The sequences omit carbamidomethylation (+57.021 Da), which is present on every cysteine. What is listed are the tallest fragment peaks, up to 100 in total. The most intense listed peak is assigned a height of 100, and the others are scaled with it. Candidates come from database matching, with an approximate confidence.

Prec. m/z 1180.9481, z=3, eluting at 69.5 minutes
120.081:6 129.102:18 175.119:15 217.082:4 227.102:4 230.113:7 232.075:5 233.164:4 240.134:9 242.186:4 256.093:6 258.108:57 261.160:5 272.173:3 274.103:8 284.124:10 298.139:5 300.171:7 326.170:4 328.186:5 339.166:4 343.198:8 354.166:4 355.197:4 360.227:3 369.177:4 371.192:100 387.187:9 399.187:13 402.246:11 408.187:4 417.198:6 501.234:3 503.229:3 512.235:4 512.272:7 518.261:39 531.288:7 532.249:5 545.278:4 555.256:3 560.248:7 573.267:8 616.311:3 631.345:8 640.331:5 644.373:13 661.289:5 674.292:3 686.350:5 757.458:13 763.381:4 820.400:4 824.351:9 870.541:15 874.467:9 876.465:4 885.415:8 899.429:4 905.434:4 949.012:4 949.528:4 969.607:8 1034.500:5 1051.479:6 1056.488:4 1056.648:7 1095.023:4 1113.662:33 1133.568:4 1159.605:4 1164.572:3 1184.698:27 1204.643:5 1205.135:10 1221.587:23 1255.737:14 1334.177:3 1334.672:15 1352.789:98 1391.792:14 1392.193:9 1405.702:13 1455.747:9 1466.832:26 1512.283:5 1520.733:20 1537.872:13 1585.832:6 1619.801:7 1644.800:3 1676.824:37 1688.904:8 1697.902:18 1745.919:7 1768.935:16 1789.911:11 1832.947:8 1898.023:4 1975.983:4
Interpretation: [Carbamyl]-DVLFLKDCVGPEVEKACANPAAGSVILLENLR 99%
Molecular formula: C154H254N42O49S2 | Bond coverage: 24 of 31 | Taxon: Homo sapiens | Precursor neutral mass: 3539.822 Da | Residues the ladder does not order: D1-V2, K6-D7, G10-E14, N30-L31
What each peak is: 120.081 immonium F, 175.119 y1, 227.102 int. PE, 230.113 a2, 232.075 int. AC, 233.164 int. LF-CO, 240.134 int. PAA, 242.186 int. LK, 258.108 b2, 261.160 int. LF, 284.124 int. GPE, 326.170 int. PEV, 343.198 a3, 360.227 int. VLF, 371.192 b3, 402.246 y3, 503.229 int. KDCV, 518.261 b4, 531.288 y4, 631.345 b5, 644.373 y5, 757.458 y6, 870.541 y7, 874.467 b7, 876.465 y17-NH3²⁺, 949.012 y18²⁺, 969.607 y8, 1034.500 b8, 1056.648 y9, 1095.023 b19²⁺, 1113.662 y10, 1133.568 b9, 1184.698 y11, 1204.643 y23²⁺, 1205.135 y23²⁺ isotope, 1255.737 y12, 1334.177 y25²⁺, 1352.789 y13, 1455.747 y27²⁺, 1466.832 y14, 1512.283 y28²⁺, 1537.872 y15, 1585.832 y29²⁺, 1644.800 b14, 1697.902 y16, 1768.935 y17

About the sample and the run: The origin of the sample is Homo sapiens. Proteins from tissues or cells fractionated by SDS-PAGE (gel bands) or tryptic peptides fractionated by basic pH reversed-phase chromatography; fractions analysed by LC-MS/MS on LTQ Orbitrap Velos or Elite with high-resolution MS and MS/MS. The digestion used trypsin. Fragment ions were generated by HCD.